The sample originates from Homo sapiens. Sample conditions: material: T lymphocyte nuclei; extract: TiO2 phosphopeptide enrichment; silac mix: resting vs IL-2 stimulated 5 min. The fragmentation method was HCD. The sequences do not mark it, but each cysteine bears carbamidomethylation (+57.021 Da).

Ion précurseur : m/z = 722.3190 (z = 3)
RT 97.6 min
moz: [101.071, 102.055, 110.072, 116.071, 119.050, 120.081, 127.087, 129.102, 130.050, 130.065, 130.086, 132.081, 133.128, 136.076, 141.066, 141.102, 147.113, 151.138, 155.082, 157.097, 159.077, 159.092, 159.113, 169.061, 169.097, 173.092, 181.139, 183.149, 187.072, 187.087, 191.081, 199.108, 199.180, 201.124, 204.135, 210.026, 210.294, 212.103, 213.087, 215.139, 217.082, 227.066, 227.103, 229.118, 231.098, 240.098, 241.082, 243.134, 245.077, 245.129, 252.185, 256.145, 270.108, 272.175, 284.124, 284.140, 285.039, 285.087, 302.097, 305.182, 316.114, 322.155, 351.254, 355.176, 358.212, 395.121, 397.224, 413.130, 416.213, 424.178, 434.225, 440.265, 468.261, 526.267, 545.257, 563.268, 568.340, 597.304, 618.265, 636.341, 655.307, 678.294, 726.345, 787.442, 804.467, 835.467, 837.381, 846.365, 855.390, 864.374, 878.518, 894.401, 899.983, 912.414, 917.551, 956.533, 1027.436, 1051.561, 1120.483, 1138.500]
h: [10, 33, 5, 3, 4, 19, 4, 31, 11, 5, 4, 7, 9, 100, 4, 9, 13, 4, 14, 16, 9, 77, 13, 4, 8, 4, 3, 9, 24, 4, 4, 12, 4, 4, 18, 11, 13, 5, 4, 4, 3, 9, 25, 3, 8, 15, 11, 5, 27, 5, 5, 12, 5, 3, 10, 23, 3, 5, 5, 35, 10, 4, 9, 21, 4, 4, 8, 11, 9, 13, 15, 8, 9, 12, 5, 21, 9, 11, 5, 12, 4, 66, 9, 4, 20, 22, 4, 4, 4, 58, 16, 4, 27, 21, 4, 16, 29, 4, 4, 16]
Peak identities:
  147.113 y1
  204.135 y2
  305.182 y3
  434.225 y4
  563.268 y5
  678.294 y6
  864.374 y7
  1027.436 y8
  169.097 b2
  355.176 b3
  468.261 b4
  597.304 b5
  726.345 b6
  855.390 b7
  912.414 b8
  1138.500 b10
  129.102 y1-H2O
  130.086 y1-NH3
  416.213 y4-H2O
  545.257 y5-H2O
  846.365 y7-H2O
  424.178 y7-NH3^2
  618.265 y10-H2O^2
  837.381 b7-H2O
  894.401 b8-H2O
  141.102 a2
  440.265 a4
  127.087 internal GP-CO
  141.066 internal TG-H2O
  155.082 internal GP
  159.077 internal TG
  169.061 internal EG-H2O
  187.072 internal EG
  199.108 internal PE-CO
  213.087 internal ET-H2O
  215.139 internal IE-CO
  217.082 internal DE-CO
  227.066 internal DE-H2O
  227.103 internal PE
  231.098 internal ET
  243.134 internal IE
  245.077 internal DE
  256.145 internal PW-CO
  284.124 internal EGP
  284.140 internal PW
  316.114 internal Q(deam)EG
  397.224 internal PWI
  526.267 internal PWIE
  655.307 internal PWIEQ(deam)
  102.055 immonium E
  136.076 immonium Y
  159.092 immonium W
Peptide candidates:
#1 APWIEQ(deam)EGPEYWDEETGK - 0.99
Chemical formula: C98H133N21O35; Monoisotopic mass: 2163.9273 Da; Mass error: +3.6 ppm; Cleavages seen: 15 of 17; Order not shown by the fragments: A1-P2, P9-E10